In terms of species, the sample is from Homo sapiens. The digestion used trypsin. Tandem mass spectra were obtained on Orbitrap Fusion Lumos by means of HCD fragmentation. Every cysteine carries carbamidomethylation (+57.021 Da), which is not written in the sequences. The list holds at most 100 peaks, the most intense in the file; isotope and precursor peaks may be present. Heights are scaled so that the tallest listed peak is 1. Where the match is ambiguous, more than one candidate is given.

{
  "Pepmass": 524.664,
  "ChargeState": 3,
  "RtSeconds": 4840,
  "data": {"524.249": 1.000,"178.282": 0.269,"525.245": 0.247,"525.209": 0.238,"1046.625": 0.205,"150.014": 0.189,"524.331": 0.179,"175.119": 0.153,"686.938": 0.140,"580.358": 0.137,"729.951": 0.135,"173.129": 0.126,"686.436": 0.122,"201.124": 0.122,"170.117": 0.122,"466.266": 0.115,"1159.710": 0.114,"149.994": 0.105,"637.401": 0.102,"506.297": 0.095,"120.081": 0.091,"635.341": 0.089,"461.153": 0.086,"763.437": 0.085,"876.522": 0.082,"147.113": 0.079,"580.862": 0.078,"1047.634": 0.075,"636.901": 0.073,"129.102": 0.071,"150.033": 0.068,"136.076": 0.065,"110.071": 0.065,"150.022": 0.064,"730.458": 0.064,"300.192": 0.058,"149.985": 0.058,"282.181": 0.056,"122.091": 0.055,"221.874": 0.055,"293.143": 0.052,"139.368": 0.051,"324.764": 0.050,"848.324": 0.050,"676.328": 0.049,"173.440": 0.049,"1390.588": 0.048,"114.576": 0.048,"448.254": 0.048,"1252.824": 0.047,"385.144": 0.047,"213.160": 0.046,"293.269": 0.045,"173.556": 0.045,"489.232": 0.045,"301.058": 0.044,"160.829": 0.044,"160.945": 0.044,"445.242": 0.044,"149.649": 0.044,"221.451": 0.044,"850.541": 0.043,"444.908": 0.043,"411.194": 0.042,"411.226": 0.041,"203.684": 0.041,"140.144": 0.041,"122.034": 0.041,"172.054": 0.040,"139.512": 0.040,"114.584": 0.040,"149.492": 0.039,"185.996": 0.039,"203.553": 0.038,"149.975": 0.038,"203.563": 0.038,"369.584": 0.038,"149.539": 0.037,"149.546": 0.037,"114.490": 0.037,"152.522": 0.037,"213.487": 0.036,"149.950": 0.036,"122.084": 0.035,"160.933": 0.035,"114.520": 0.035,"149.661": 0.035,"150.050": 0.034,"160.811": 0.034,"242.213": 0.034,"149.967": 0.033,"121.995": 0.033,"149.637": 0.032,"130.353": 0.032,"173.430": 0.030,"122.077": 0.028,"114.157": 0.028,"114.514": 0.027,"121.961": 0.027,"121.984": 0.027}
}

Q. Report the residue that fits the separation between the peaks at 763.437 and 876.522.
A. The interval measures 113.085 and matches leucine or isoleucine (L/I), residue mass 113.084.

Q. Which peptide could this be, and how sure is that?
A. LSVILGLLKPDLYK
How sure: high

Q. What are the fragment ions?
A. y1 = 147.113; y5 = 635.341; y6 = 763.437; y7 = 876.522; y9 = 1046.625; y10 = 1159.710; y10++ = 580.358; y11++ = 636.901; y12++ = 686.436; y13++ = 729.951; b2 = 201.124; b3 = 300.192; y1-H2O = 129.102; b3-H2O = 282.181; a2 = 173.129; int PDLY = 489.232; imm Y = 136.076; y10++ isotope = 580.862; y11++ isotope = 637.401; y12++ isotope = 686.938; y13++ isotope = 730.458; y9 isotope = 1047.634

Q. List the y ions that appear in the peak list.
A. y1, y5, y6, y7, y9, y10, y11, y12 and y13.

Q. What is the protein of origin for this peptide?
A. TELO2-interacting protein 2 (TTI2, Q6NXR4), residues 203 to 216.

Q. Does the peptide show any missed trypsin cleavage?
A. The peptide contains none.

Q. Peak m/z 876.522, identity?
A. m/z 876.522, ion y7, the last 7 residues (LKPDLYK), charge 1+.